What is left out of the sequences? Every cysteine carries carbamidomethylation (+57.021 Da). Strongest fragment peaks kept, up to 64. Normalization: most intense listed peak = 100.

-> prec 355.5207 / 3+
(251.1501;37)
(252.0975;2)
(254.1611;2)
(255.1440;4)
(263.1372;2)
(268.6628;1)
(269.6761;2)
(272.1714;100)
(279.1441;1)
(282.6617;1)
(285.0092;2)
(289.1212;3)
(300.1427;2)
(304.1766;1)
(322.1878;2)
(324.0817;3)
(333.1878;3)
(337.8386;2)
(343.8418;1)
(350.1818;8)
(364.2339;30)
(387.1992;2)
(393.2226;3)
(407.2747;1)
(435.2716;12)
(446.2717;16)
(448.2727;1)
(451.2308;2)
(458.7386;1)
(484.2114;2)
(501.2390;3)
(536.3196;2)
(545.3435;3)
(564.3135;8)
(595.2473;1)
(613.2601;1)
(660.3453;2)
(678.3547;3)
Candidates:
* LHLAENDPR (0.99)
Modified residues: none
Molecular formula: C45H73N15O15
Explained intensity: 78%
Cleavages seen: 6 of 8
Source protein: NADH-quinone oxidoreductase subunit C (nuoC, A0A4Y6CT84)
Location: 59-67
Neutral mass: 1063.540 Da
Annotation:
251.1501	b2
254.1611	y2-H2O
255.1440	y2-NH3
272.1714	y2
282.6617	b5^2+
322.1878	int HLA
364.2339	b3
387.1992	y3
407.2747	a4
435.2716	b4
451.2308	int HLAE
484.2114	y4-NH3
501.2390	y4
536.3196	a5
564.3135	b5
613.2601	y5-NH3
660.3453	b6-H2O
678.3547	b6

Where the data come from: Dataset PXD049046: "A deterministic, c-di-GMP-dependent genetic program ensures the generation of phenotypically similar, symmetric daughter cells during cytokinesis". Organism of origin: Myxococcus xanthus. The sample was digested using trypsin. MS2 spectra: HCD, acquired on Orbitrap Exploris 480.